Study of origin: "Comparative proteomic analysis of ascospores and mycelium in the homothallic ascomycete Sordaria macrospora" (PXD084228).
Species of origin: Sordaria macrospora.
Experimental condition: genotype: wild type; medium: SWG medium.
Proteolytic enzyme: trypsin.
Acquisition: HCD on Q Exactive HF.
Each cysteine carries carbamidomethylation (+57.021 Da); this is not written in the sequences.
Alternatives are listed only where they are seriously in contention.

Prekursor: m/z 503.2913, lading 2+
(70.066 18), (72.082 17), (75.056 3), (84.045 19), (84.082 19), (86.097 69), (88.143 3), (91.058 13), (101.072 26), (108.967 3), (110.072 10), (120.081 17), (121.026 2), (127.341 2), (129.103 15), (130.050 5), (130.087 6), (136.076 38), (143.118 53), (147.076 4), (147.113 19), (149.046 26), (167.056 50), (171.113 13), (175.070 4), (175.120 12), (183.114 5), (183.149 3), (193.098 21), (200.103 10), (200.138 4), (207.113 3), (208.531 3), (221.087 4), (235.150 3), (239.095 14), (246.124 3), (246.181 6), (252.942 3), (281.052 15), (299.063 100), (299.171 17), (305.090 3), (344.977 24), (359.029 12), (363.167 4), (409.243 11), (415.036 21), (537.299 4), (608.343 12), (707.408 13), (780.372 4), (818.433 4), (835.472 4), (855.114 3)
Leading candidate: GIQVAQYVK (prob. 99%)
Theoretical neutral mass: 1004.5655 Da
Precursor error: +2.5 ppm
Share of listed intensity explained: 46%
Bond coverage: 7 of 8
Protein match: Enoyl reductase (ER) domain-containing protein (SMACR_01624, A0A8S9A326)
Residues: 3-11
Precursor neutral mass: 1004.568 Da
Order not fixed by the main ion series: G1-I2
Assigned peaks: 86.097 (imm(L/I)), 143.118 (a2+), 136.076 (imm(Y)), 101.072 (imm(Q)), 84.082 (imm(K-NH3)), 84.045 (imm(Q-NH3)), 147.113 (y1+), 72.082 (imm(V)), 299.171 (b3+), 129.103 (y1-H2O+), 171.113 (b2+), 707.408 (y6+), 608.343 (y5+), 409.243 (y3+), 130.087 (y1-NH3+), 246.181 (y2+), 835.472 (y7+), 363.167 (internal AQY), 537.299 (y4+), 818.433 (y7-NH3+)